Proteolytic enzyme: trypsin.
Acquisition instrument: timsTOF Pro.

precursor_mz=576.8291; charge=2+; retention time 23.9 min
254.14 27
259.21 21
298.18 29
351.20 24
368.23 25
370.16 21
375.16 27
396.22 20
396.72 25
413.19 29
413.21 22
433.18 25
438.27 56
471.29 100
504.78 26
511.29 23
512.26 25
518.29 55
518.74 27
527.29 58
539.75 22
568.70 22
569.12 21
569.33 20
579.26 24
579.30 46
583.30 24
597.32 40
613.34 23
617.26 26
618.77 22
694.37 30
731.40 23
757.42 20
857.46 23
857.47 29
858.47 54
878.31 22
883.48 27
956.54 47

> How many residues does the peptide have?
Residue count: 11.

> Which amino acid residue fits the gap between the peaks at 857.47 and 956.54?
The spacing comes out at 99.07. That corresponds to valine (V), residue mass 99.07.

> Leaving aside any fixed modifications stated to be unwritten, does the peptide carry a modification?
Negative.

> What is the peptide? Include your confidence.
VPVTDVAPLNK (99%)

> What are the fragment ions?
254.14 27 ?
259.21 21 ?
298.18 29 ?
351.20 24 ?
368.23 25 ?
370.16 21 ?
375.16 27 ?
396.22 20 internal APLN
396.72 25 ?
413.19 29 ?
413.21 22 ?
433.18 25 ?
438.27 56 ?
471.29 100 y4
504.78 26 ?
511.29 23 ?
512.26 25 b5
518.29 55 y10-H2O^2
518.74 27 ?
527.29 58 y10^2
539.75 22 ?
568.70 22 ?
569.12 21 ?
569.33 20 ?
579.26 24 ?
579.30 46 ?
583.30 24 internal PVTDVA
597.32 40 ?
613.34 23 ?
617.26 26 ?
618.77 22 ?
694.37 30 ?
731.40 23 ?
757.42 20 ?
857.46 23 ?
857.47 29 y8
858.47 54 ?
878.31 22 ?
883.48 27 ?
956.54 47 y9

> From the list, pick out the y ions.
y4, y8, y9 and y10.

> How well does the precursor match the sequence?
By calculation the m/z is 576.8348, which means an error of -9.9 ppm.

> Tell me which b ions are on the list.
b5.

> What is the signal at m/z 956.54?
That peak, m/z 956.54, is y9: the last 9 residues (VTDVAPLNK), charge 1+.